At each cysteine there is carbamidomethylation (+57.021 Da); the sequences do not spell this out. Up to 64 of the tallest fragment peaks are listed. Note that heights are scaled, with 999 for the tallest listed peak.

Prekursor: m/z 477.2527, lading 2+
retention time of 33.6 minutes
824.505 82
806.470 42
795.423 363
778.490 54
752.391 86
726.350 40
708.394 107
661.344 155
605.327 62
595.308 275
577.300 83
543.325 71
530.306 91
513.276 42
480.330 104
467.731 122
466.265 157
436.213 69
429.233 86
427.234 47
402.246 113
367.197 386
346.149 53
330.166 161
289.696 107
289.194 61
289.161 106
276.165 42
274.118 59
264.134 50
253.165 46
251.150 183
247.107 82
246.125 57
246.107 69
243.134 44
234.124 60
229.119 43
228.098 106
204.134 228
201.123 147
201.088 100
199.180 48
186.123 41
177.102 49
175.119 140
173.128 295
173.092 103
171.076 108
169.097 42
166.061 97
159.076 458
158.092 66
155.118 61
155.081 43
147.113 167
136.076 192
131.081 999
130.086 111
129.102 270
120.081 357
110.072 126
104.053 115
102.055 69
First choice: SASLEVYGK
Reliability: 99%
Mods: none; Molecular formula: C42H68N10O15; Mass error: +4.5 ppm; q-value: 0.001; Source protein: Ammonium transporter Rh type C (RHCG, Q9UBD6); Location: 361-369; Stretches of unproven order: S1-A2
Fragment annotation: 102.055 [Imm-E], 129.102 [y_1-18], 130.086 [y_1-17], 131.081 [a_2], 136.076 [Imm-Y], 147.113 [y_1], 159.076 [b_2], 173.128 [internal SL-28], 186.123 [y_2-18], 201.123 [internal SL], 204.134 [y_2], 228.098 [b_3-18], 229.119 [internal EV], 243.134 [internal LE], 246.107 [b_3], 330.166 [internal SLE], 367.197 [y_3], 429.233 [internal SLEV], 466.265 [y_4], 577.300 [y_5-18], 595.308 [y_5], 708.394 [y_6], 795.423 [y_7]

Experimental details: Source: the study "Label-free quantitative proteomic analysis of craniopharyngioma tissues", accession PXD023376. The biological material was derived from Homo sapiens. Label-free proteomic comparison of the two craniopharyngioma subtypes, adamantinomatous (ACP) and papillary (PCP), using frozen tumor tissue. Six ACP and six PCP tumors were each analysed by single-run LC-MS/MS to find subtype-associated protein changes. Experimental condition: material: tumor tissue; clinical group: papillary craniopharyngioma. The protein sample was treated with trypsin for digestion. The peptide ions were fragmented by HCD; the mass spectrometer was Q Exactive Plus.